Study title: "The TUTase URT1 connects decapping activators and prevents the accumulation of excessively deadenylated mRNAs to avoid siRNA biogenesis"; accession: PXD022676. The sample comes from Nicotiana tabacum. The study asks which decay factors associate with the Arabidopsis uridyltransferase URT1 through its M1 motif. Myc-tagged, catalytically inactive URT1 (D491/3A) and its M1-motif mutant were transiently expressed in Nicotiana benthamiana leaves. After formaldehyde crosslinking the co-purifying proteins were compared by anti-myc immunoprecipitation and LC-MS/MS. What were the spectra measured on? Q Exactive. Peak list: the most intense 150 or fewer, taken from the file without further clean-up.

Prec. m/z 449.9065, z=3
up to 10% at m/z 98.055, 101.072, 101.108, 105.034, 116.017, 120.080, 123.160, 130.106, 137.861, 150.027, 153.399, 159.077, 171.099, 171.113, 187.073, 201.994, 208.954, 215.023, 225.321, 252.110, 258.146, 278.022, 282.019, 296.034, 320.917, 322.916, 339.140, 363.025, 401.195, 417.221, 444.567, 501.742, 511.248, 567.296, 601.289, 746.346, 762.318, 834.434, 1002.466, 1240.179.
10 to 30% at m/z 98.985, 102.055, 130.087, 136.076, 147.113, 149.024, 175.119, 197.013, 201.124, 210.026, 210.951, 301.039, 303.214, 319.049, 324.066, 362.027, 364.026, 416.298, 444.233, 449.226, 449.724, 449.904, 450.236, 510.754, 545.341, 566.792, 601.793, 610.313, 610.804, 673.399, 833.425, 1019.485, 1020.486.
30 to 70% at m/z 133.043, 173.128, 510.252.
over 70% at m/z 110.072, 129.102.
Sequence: KSIGEC(cam)QELKR [99%]
PTMs: carbamidomethylation on C6
Molecular formula: C55H98N18O19S
Precursor error: +0.0 ppm
Intensity explained: 39%
Fragment assignments: 101.072: immonium Q | 101.108: a(1) | 102.055: immonium E | 133.043: immonium C(cam) | 175.119: y(1) | 258.146: b(5)²⁺ | 303.214: y(2) | 416.298: y(3) | 417.221: y(6)²⁺ | 444.233: prec-NH3³⁺ | 444.567: prec-NH3³⁺ 13C | 449.904: prec³⁺ | 450.236: prec³⁺ 13C | 501.742: y(8)-NH3²⁺ | 510.252: y(8)²⁺ | 510.754: y(8)²⁺ 13C | 511.248: y(8)²⁺ 13C2 | 545.341: y(4) | 566.792: y(9)²⁺ | 567.296: y(9)²⁺ 13C | 601.793: y(10)-NH3²⁺ | 610.313: y(10)²⁺ | 673.399: y(5) | 833.425: y(6) | 834.434: y(6) 13C | 1002.466: y(8)-NH3 | 1019.485: y(8) | 1020.486: y(8) 13C